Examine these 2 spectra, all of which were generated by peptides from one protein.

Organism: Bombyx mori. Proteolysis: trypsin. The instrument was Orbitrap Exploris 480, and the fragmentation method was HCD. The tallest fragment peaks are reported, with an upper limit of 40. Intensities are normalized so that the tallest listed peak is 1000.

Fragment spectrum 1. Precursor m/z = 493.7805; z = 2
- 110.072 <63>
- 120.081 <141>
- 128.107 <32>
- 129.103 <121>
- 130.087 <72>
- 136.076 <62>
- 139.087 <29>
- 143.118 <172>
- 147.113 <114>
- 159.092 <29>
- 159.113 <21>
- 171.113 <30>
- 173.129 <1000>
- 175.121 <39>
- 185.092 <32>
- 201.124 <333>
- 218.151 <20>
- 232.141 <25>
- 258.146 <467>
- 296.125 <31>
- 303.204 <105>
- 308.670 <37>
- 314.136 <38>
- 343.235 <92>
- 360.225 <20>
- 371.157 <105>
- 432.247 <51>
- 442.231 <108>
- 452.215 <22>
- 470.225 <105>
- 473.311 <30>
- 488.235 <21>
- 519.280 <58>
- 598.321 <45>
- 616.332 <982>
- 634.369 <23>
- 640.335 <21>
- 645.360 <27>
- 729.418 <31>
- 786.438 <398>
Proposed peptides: {"SLGIPSEGVK": "99%"}
Peaks accounted for: 173.129 [a2], 616.332 [y6], 258.146 [b3], 786.438 [y8], 201.124 [b2], 143.118 [internal LG-28], 129.103 [y1-18], 147.113 [y1], 371.157 [internal PSEG], 470.225 [internal PSEGV], 303.204 [y3], 130.087 [y1-17], 519.280 [y5], 432.247 [y4], 598.321 [y6-18], 314.136 [internal PSE], 308.670 [y6^2+], 185.092 [internal PS], 296.125 [internal PSE-18], 729.418 [y7], 171.113 [internal LG]

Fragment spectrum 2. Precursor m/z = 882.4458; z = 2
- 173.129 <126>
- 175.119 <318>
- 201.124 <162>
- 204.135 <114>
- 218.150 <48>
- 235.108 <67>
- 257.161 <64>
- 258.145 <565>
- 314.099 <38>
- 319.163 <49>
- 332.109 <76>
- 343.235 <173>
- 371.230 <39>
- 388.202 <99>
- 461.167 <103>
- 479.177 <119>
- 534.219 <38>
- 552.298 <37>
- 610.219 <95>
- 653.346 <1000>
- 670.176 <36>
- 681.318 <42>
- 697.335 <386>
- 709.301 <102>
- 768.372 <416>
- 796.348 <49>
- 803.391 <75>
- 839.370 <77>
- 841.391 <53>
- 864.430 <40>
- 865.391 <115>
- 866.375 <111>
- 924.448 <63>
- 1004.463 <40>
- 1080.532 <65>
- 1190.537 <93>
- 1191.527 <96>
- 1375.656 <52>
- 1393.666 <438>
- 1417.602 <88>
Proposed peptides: {"SLGIPSEGVKDQYADGK": "99%"}
Peaks accounted for: 258.145 [b3], 1393.666 [y13], 697.335 [y13^2+], 343.235 [a4], 201.124 [b2], 173.129 [a2], 204.135 [y2], 1080.532 [y10], 924.448 [y8], 1375.656 [y13-18], 796.348 [y7], 319.163 [y3], 681.318 [y6], 371.230 [b4]

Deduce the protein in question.
Glycine N-methyltransferase (101738705, A0A8R2M244).

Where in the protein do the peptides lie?
SLGIPSEGVK (11-20), SLGIPSEGVKDQYADGK (11-27).

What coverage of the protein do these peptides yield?
17 of the 293 residues, or 6%.